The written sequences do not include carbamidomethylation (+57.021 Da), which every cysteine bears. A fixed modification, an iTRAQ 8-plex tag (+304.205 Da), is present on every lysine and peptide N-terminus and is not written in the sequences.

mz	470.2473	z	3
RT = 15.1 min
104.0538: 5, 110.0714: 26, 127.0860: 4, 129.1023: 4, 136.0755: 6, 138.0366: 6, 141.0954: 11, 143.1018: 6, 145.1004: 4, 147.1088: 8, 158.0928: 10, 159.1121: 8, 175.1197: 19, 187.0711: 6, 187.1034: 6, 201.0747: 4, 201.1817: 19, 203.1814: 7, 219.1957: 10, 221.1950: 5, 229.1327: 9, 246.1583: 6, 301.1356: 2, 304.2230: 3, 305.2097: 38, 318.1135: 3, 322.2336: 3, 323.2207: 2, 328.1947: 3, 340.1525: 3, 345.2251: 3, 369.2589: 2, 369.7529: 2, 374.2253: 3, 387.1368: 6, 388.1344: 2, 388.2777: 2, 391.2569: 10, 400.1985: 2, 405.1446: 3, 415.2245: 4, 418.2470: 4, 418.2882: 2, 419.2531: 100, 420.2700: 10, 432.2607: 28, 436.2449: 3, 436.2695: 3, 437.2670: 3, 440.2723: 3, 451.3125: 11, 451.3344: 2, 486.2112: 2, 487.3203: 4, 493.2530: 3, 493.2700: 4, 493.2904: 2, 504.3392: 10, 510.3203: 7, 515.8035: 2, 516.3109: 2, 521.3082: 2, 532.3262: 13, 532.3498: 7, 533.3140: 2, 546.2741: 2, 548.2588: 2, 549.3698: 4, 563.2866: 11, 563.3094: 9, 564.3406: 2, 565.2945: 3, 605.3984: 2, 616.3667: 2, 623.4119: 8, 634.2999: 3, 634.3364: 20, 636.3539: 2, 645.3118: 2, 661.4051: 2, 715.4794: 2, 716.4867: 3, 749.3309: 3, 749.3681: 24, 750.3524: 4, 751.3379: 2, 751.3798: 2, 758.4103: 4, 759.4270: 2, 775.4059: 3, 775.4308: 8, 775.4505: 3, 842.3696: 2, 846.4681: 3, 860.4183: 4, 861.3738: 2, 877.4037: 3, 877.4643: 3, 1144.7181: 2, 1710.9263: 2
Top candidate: NLQDAMSVAR
Posterior probability: 99%
Monoisotopic mass: 1407.7447 Da; Mass error: -17.5 ppm; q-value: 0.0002; Measured neutral mass: 1407.720 Da; Order not shown by the fragments: none
Peak annotations: immonium M = 104.0538; y1-NH3 = 158.0928; y1 = 175.1197; int DA = 187.0711; y2-NH3 = 229.1327; y2 = 246.1583; int DAM = 318.1135; y3-NH3 = 328.1947; y3 = 345.2251; a1 = 391.2569; int DAMS = 405.1446; y4-NH3 = 415.2245; b1 = 419.2531; y4 = 432.2607; a2 = 504.3392; b2 = 532.3498; y5-NH3 = 546.2741; y5 = 563.2866; y6 = 634.3364; y7 = 749.3681; b4-NH3 = 758.4103; b4 = 775.4308; b5 = 846.4681; y8 = 877.4037

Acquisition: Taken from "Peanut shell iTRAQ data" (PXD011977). Sample source (organism): Arachis hypogaea. Sample conditions: run type: fraction series; material: shell; extract: high-pH reversed-phase peptide fraction; itraq channels: mixed treatment conditions. The proteins had been digested by trypsin. Acquired on TripleTOF 5600.